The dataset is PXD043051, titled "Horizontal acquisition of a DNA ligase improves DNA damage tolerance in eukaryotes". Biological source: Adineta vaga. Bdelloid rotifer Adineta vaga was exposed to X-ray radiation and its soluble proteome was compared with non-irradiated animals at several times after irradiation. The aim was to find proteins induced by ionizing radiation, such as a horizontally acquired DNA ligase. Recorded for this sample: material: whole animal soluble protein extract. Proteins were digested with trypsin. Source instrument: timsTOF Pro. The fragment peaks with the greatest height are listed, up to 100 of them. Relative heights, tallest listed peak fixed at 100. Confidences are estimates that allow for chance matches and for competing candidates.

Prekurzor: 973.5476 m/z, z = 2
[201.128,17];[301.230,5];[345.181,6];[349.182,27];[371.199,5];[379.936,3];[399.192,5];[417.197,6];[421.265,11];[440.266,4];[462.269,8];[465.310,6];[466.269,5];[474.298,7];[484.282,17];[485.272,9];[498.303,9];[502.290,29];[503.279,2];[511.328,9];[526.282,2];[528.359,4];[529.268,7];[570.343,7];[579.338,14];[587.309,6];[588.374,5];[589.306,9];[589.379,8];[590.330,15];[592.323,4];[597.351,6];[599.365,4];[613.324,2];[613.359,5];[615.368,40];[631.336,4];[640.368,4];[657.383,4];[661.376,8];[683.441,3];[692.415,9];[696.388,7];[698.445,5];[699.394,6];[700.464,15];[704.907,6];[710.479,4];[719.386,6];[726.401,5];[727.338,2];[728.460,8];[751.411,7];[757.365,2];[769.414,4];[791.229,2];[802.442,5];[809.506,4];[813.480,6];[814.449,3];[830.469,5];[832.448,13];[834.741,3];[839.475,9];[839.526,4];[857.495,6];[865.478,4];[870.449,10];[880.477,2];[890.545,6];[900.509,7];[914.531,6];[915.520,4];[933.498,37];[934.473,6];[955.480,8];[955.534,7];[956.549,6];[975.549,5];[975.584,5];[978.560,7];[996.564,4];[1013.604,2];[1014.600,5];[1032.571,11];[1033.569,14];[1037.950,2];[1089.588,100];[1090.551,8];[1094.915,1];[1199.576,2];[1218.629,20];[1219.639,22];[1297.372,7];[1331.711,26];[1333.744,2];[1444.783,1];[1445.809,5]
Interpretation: ISSTLLLEGVTLEQISSR (confidence 0.99)
Molecular formula: C84H148N22O30; Intensity explained: 52%; Bond coverage: 10 of 17; Neutral mass: 1945.081 Da; Order taken from the database: I1-L5, L12-E13, S16-R18
Ions assigned: [(349.182, "y3+"), (371.199, "b4-H2O+"), (462.269, "y4+"), (484.282, "b5-H2O+"), (502.290, "b5+"), (590.330, "y5+"), (597.351, "b6-H2O+"), (615.368, "b6+"), (700.464, "a7+"), (728.460, "b7+"), (814.449, "y7-H2O+"), (832.448, "y7+"), (839.475, "b8-H2O+"), (857.495, "b8+"), (914.531, "b9+"), (933.498, "y8+"), (1013.604, "b10+"), (1032.571, "y9+"), (1033.569, "y9+ isotope"), (1089.588, "y10+"), (1218.629, "y11+"), (1219.639, "y11+ isotope"), (1331.711, "y12+"), (1444.783, "y13+")]